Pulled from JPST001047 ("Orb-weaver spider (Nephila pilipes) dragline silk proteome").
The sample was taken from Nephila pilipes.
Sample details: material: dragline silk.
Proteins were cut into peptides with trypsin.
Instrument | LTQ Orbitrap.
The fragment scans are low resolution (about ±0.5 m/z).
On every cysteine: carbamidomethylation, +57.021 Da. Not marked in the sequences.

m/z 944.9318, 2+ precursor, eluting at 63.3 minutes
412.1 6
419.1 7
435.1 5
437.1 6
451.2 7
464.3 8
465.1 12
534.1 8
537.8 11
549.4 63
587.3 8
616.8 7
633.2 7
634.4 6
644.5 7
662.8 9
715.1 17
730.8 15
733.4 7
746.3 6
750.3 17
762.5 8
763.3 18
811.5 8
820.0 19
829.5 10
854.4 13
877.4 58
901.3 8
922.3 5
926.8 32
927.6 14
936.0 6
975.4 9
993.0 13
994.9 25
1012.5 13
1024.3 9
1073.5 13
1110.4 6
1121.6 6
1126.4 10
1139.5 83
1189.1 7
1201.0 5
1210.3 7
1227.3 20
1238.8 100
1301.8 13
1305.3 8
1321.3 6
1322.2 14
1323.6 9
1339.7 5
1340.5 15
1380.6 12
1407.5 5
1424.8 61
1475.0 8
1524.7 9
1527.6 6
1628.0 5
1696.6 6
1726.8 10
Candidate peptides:
1) YSN(deam)VGEVDFNTIGETSR - very likely
Modified residues: deamidation on N3
Chemical formula: C80H121N21O32
Theoretical neutral mass: 1887.8487 Da
Mass error: +0.2 ppm
Bonds covered: 10 of 16
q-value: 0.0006
Protein's organism: Nephila pilipes
Peak assignments:
412.1 6 ?
419.1 7 ?
435.1 5 ?
437.1 6 a4
451.2 7 ?
464.3 8 ?
465.1 12 b4
534.1 8 ?
537.8 11 ?
549.4 63 y5
587.3 8 ?
616.8 7 ?
633.2 7 b6-H2O
634.4 6 b6-NH3
644.5 7 ?
662.8 9 ?
715.1 17 ?
730.8 15 ?
733.4 7 b7-NH3
746.3 6 y7-NH3
750.3 17 b7
762.5 8 y14++
763.3 18 y7
811.5 8 ?
820.0 19 y15++
829.5 10 ?
854.4 13 y16-H2O++
877.4 58 y8
901.3 8 ?
922.3 5 ?
926.8 32 ?
927.6 14 ?
936.0 6 precursor-H2O++
975.4 9 ?
993.0 13 ?
994.9 25 ?
1012.5 13 b9
1024.3 9 y9
1073.5 13 ?
1110.4 6 ?
1121.6 6 y10-H2O
1126.4 10 b10
1139.5 83 y10
1189.1 7 ?
1201.0 5 ?
1210.3 7 b11-NH3
1227.3 20 b11
1238.8 100 y11
1301.8 13 ?
1305.3 8 ?
1321.3 6 ?
1322.2 14 ?
1323.6 9 b12-NH3
1339.7 5 ?
1340.5 15 b12
1380.6 12 b13-NH3
1407.5 5 y13-NH3
1424.8 61 y13
1475.0 8 ?
1524.7 9 ?
1527.6 6 ?
1628.0 5 ?
1696.6 6 b16-H2O
1726.8 10 ?